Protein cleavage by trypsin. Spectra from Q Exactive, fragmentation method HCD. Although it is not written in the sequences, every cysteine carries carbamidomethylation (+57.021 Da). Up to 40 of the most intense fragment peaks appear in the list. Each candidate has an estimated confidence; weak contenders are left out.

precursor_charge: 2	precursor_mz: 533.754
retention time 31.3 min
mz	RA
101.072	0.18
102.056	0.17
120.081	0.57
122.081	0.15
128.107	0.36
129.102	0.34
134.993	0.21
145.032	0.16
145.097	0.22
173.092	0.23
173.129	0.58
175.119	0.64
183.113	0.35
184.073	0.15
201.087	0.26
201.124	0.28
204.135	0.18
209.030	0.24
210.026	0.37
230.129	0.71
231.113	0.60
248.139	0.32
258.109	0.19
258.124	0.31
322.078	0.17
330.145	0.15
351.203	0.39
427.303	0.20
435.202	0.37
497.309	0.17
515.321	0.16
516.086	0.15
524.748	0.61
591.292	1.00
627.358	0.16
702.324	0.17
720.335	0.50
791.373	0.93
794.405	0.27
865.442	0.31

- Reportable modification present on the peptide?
  The answer is no.

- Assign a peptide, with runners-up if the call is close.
  * QFAEGVMER | 99%

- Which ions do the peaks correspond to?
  {"y_5": 591.292, "y_7": 791.373, "y_1": 175.119, "prec-H2O^2+": 524.748, "imm F": 120.081, "y_6": 720.335, "y_3": 435.202, "a_2": 248.139, "b_2-H2O": 258.124, "AE internal": 201.087, "AE-CO internal": 173.092, "AEG internal": 258.109, "a_1": 101.072, "imm E": 102.056, "y_6-H2O": 702.324, "b_3-NH3": 330.145}

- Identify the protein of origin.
  ANK_REP_REGION domain-containing protein (BOX15_Mlig001678g5, A0A267H5D2), residues 1809 to 1817 (not unique: other genes encoding it, 5).

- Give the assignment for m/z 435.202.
  m/z 435.202: y_3, the last 3 residues (MER), charge 1+.

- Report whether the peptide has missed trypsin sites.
  Count: 0.

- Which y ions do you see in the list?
  y1, y3, y5, y6 and y7.